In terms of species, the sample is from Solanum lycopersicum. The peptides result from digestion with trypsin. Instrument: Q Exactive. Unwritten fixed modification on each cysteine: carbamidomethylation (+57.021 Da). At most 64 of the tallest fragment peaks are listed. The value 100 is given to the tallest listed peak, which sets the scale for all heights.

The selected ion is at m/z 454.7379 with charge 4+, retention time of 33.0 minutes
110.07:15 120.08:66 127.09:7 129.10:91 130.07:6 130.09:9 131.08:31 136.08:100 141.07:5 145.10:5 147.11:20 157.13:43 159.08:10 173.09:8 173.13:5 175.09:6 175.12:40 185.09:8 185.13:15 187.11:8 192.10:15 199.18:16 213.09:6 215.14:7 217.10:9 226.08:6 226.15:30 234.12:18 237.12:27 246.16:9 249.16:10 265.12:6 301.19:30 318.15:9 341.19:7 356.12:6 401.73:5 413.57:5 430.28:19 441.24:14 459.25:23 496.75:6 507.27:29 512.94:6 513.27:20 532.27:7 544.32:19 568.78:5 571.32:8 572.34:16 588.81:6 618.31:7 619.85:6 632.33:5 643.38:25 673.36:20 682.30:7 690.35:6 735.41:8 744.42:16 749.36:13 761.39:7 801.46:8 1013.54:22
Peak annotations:
| m/z | ion |
|---|---|
| 120.08 | imm. F |
| 175.12 | y1 |
| 507.27 | y9²⁺ |
| 1013.54 | y9 |
| 673.36 | y6 |
| 544.32 | y5 |
| 430.28 | y4 |
| 234.12 | a2 |
| 246.16 | y2 |
| 801.46 | y7 |
| 571.32 | y10²⁺ |
| 341.19 | int KPD |
| 619.85 | y11²⁺ |
| 413.57 | y11³⁺ |
Top candidate: NFQTSPKPDKENALAR [0.99]
Elemental formula: C78H126N24O26 | Theoretical neutral mass: 1814.9275 Da | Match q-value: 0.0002 | Source protein: LIM zinc-binding domain-containing protein (A0A3Q7IDI7) | Residues: 30-45 | Protein's organism: Solanum lycopersicum | Order taken from the database: N1-S5, P8-D9, A13-L14